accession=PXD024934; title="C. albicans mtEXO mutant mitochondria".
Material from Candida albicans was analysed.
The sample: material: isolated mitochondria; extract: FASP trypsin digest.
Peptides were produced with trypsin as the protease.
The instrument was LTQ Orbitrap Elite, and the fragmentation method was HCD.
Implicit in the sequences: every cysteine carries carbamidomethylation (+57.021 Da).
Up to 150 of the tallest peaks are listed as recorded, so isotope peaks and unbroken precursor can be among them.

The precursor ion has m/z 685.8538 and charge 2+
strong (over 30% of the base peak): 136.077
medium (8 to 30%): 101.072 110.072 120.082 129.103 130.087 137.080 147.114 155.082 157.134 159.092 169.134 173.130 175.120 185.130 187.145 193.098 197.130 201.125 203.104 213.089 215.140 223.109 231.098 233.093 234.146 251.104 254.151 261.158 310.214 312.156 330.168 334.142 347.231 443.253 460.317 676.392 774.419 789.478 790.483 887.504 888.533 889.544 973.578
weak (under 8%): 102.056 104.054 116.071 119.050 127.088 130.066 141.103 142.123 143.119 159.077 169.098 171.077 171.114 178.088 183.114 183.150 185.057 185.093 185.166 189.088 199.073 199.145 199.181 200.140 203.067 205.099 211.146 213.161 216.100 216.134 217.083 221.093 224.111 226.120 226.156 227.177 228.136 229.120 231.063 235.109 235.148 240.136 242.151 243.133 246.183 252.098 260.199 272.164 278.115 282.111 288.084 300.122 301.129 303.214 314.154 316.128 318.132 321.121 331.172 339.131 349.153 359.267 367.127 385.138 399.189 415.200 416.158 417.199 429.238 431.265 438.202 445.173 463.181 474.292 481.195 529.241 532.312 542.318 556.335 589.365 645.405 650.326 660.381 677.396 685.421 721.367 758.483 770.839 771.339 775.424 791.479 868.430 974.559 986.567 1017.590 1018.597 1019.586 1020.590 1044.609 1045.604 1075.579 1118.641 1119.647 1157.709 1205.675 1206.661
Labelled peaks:
129.103: y_1-H2O
130.087: y_1-NH3
147.114: y_1
159.092: W immonium
203.067: a_2
231.063: b_2
246.183: y_2
288.084: b_3
359.267: y_3
367.127: b_4-H2O
385.138: b_4
474.292: y_4
542.318: y_9++
660.381: y_5
774.419: y_6
775.424: y_6 isotope
887.504: y_7
986.567: y_8
Peptide call: DDGPVLNWDIVK
How sure: 0.90
Modifications: none
Molecular formula: C62H95N15O20
Intensity explained: 13%
Bond coverage: 10 of 11
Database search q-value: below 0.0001
From protein: Sphingolipid transporter (NCR1, A0A1D8PFW9)
Protein's organism: Candida albicans
Apparently also in the isolation window: YSTEVLSELLSK [z=2] - y_2 234.146, b_2 251.104, y_3 347.231, y_4 460.317, b_4 481.195, y_6 676.392, y_7 789.478, y_9 1017.590, y_10 1118.641, y_11 1205.675